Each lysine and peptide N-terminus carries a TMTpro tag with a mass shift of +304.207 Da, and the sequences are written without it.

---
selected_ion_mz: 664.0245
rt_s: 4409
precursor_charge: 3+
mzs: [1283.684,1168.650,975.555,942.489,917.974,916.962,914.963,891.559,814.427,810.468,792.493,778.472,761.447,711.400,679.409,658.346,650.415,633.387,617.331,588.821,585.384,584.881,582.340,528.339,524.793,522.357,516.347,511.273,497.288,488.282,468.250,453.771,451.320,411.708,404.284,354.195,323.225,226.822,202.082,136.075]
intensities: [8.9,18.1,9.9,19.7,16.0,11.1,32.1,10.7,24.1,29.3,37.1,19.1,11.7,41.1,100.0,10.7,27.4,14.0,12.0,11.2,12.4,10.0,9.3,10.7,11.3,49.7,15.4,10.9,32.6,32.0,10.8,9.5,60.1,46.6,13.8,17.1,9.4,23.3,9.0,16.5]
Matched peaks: [(511.27, "y4+"), (814.43, "y7+"), (942.49, "y8+"), (1168.65, "y10+"), (1283.68, "y11+"), (354.20, "b3++"), (411.71, "b4++"), (468.25, "b5++"), (524.79, "b6++"), (588.82, "b7++"), (617.33, "b8++"), (658.35, "p-NH3+++")]
Candidate peptides: {"RMDDLLQGFVAQHR": 0.99}
Precursor mass error: -1.1 ppm | Bonds covered: 7 of 13 | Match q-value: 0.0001 | Measured neutral mass: 1989.052 Da

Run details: Proteolysis was carried out with trypsin. Data acquired on Orbitrap Fusion Lumos.